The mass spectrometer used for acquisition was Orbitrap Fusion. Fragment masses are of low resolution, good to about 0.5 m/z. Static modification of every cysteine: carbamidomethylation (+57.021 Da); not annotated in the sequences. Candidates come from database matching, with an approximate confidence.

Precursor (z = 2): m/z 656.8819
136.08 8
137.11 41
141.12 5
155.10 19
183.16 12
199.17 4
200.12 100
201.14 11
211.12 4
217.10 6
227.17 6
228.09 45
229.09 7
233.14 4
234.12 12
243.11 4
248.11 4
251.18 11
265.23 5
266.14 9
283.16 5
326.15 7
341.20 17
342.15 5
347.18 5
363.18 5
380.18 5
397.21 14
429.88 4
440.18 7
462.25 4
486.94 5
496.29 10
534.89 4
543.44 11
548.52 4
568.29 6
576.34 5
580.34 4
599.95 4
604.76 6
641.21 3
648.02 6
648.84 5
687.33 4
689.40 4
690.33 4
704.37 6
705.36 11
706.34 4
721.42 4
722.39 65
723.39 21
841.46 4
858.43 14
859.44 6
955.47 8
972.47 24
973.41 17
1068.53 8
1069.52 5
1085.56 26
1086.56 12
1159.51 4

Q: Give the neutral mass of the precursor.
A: With 1.00728 as the proton mass, (m/z − 1.00728) × 2 = 1311.749 Da.

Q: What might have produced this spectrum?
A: NILNK[+8.0142]PEVNQK[+8.0142] (99%)

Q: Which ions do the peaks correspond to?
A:
m/z 137.11: y1-H2O
m/z 155.10: y1
m/z 200.12: a2
m/z 211.12: b2-NH3
m/z 228.09: b2
m/z 265.23: y2-H2O
m/z 266.14: y2-NH3
m/z 283.16: y2
m/z 341.20: b3
m/z 380.18: y3-NH3
m/z 397.21: y3
m/z 429.88: y7++
m/z 486.94: y8++
m/z 496.29: y4
m/z 543.44: y9++
m/z 599.95: y10++
m/z 648.02: precursor-H2O++
m/z 704.37: y6-H2O
m/z 705.36: y6-NH3
m/z 706.34: y6-NH3 M+1
m/z 722.39: y6
m/z 723.39: y6 M+1
m/z 841.46: y7-NH3
m/z 858.43: y7
m/z 859.44: y7 M+1
m/z 955.47: y8-NH3
m/z 972.47: y8
m/z 973.41: y8 M+1
m/z 1068.53: y9-NH3
m/z 1069.52: y9-NH3 M+1
m/z 1085.56: y9
m/z 1086.56: y9 M+1

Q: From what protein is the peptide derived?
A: Kinesin-like protein KIF11 (KIF11, P52732), residues 358 to 368.

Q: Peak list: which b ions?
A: b2 and b3.

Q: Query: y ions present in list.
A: y1, y2, y3, y4, y6, y7, y8, y9 and y10.

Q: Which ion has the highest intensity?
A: Identity of m/z 200.12: a2 - the first 2 residues (NI), charge 1+, minus CO.